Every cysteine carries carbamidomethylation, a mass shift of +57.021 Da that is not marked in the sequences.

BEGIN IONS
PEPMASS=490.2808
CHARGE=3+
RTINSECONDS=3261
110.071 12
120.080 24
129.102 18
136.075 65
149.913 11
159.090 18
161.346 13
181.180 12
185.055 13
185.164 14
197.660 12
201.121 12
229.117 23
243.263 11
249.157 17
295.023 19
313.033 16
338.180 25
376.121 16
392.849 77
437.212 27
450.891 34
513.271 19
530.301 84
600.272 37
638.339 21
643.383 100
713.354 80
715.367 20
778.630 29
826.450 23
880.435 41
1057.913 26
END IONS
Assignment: LDHAYIILNQIR
Reliability: near certain
Elemental formula: C67H109N19O18 | Intensity explained: 52% | Backbone bonds with an ion: 6 of 11 | Observed mass: 1467.821 Da | Order not shown by the fragments: L1-D2, H3-A4, N9-R12
Annotation: 530.30 -> y4, 643.38 -> y5, 229.12 -> b2, 437.21 -> b4, 600.27 -> b5, 713.35 -> b6, 826.45 -> b7, 513.27 -> y4-17, 201.12 -> a2, 338.18 -> a3, 110.07 -> immonium H, 136.08 -> immonium Y

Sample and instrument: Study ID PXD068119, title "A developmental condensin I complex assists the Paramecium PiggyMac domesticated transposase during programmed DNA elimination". Sample organism: Paramecium tetraurelia. Digestion: trypsin. Tandem mass spectra were obtained on timsTOF Pro 2.